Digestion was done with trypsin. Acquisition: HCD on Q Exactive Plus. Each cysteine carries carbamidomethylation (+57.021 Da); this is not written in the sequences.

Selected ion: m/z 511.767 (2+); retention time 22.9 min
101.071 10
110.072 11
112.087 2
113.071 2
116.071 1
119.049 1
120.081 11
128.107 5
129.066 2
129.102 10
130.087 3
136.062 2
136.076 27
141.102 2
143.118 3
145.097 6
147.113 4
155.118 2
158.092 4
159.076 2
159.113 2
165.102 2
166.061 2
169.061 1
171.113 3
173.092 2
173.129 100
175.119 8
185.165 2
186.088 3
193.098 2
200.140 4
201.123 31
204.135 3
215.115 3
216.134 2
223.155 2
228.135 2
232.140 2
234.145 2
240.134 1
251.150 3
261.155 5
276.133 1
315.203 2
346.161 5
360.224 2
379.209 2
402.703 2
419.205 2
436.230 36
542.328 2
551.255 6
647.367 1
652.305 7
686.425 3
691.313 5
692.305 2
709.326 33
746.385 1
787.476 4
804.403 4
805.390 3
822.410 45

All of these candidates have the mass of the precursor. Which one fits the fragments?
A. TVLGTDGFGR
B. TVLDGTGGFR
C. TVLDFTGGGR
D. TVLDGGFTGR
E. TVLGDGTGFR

A (TVLGTDGFGR). Series b and y, matched ions: 10 for A, 6 for B, 5 for C, 5 for D and 6 for E.

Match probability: 0.99
Peak identities: 175.12: y1 | 232.14: y2 | 379.21: y3 | 436.23: y4 | 551.26: y5 | 276.13: y5 2+ | 652.31: y6 | 709.33: y7 | 822.41: y8 | 201.12: b2 | 158.09: y1-NH3 | 215.12: y2-NH3 | 419.21: y4-NH3 | 691.31: y7-H2O | 692.31: y7-NH3 | 346.16: y7-H2O 2+ | 804.40: y8-H2O | 805.39: y8-NH3 | 402.70: y8-H2O 2+ | 173.13: a2 | 143.12: int. LG-CO | 159.08: int. GT | 171.11: int. LG | 112.09: immonium R-NH3 | 120.08: immonium F